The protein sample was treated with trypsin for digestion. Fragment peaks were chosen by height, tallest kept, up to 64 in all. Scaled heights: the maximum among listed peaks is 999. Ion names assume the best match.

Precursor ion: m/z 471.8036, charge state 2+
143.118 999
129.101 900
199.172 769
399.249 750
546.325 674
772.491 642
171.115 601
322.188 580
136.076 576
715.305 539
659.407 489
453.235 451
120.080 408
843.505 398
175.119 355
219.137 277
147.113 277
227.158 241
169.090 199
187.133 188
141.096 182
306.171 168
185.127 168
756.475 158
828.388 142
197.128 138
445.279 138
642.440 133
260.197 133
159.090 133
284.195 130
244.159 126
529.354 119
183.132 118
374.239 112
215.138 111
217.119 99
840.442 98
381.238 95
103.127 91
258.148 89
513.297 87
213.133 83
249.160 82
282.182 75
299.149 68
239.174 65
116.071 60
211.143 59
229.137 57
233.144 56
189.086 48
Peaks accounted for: 129.101: y1-H2O | 143.118: a2 | 147.113: y1 | 171.115: b2 | 260.197: y2 | 284.195: b3 | 374.239: y3 | 445.279: y4 | 546.325: y5 | 659.407: y6 | 772.491: y7
Best candidate: AVLLTANLK - secure, 99%
Elemental formula: C43H79N11O12
Error: +1.8 ppm
Intensity explained: 37%
Precursor neutral mass: 941.593 Da
Residues the ladder does not order: A1-V2